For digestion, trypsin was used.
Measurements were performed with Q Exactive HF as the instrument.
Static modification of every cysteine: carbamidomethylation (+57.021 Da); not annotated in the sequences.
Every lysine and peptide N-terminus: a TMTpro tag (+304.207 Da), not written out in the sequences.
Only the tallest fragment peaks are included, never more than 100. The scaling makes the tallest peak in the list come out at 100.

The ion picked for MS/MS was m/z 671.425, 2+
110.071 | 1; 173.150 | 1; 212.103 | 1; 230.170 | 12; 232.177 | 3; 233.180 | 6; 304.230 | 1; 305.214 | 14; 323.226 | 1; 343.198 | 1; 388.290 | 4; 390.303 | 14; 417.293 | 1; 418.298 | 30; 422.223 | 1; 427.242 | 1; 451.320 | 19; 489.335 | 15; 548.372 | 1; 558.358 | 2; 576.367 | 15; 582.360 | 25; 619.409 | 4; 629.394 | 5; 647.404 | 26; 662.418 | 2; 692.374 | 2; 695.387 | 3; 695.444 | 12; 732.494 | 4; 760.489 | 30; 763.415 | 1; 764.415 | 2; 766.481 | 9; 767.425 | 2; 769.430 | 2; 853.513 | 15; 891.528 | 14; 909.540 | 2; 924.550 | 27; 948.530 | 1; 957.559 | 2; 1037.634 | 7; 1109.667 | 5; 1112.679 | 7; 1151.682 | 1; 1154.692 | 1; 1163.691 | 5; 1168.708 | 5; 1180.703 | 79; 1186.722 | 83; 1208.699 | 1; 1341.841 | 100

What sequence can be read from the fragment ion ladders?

From precursor m/z 671.425 and charge 2+, the neutral mass comes to 1340.835 Da.

y series read C-terminus first; origin at water plus a proton (19.018):
y1 451.320: +432.302 = K(+304.21)
y2 582.360: +131.040 = M
y3 695.444: +113.084 = L/I
y4 766.481: +71.037 = A
y5 853.513: +87.032 = S
y6 924.550: +71.037 = A
Step from the last y ion to MH+: 417.29 = L/I with the terminal +304.21

b series | from N-terminus | start H+ (1.007):
b1 418.298: +417.291 = L/I with the terminal +304.21
b2 489.335: +71.037 = A
b3 576.367: +87.032 = S
b4 647.404: +71.037 = A
b5 760.489: +113.085 = L/I
b6 891.528: +131.039 = M
Going from the last b ion to the whole peptide (MH+ minus water): 432.30 = K(+304.21)

The peptide IASAIMK is the match, with a theoretical mass of 1340.835 Da. The ladders do not distinguish L from I.

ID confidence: 0.99
Explained peaks:
305.214 intact tag
343.198 internal-ASAI
390.303 a1
418.298 b1
451.320 y1
489.335 b2
548.372 a3
558.358 b3-H2O
576.367 b3
582.360 y2
619.409 a4
629.394 b4-H2O
647.404 b4
662.418 precursor-H2O++
695.444 y3
732.494 a5
760.489 b5
766.481 y4
853.513 y5
891.528 b6
924.550 y6
1341.841 precursor